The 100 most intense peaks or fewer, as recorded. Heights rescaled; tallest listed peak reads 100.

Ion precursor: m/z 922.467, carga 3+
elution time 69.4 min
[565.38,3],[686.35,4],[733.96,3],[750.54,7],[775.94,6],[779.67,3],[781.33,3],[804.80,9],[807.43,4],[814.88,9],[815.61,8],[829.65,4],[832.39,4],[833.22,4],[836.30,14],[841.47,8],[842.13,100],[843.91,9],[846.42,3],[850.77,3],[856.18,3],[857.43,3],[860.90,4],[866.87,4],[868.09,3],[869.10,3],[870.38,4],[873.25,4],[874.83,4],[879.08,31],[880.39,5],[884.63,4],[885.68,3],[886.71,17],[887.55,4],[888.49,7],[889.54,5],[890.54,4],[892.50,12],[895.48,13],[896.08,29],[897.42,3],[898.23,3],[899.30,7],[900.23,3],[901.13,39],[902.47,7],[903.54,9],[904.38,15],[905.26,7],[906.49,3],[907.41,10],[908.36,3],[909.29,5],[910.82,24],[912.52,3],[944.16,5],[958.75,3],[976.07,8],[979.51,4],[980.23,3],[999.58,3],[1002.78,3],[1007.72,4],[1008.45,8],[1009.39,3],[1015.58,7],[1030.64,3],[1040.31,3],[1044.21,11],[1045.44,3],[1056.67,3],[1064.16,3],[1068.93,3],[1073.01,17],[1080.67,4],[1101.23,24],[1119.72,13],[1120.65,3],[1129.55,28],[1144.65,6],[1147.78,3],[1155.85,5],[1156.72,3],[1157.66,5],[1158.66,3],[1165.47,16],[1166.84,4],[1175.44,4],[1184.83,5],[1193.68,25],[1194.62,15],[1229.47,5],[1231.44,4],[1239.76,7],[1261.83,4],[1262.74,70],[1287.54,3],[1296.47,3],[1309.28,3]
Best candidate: IQHELEEAEERADIAESQVNK[Carboxymethyl]LR
Confidence: very low, 35%
Close rivals: LQHELEEAEERADIAESQVNK[Carboxymethyl]LR [very low, 35%]
These differ only by I and L, which have the same mass.
Annotation (top candidate): 815.61: y6, 842.13: y21(3+), 843.91: y14(2+), 879.08: y22-H2O(3+) or b7, 902.47: y7, 1008.45: y17(2+), 1073.01: y18(2+), 1129.55: y19(2+), 1262.74: y21(2+)

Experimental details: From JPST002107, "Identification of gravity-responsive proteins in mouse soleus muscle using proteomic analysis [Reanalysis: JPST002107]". Sampled organism(s): Mus musculus. Cleavage enzyme: trypsin. Instrument: LTQ Orbitrap Elite, CID. The fragment scans are low resolution (about ±0.5 m/z).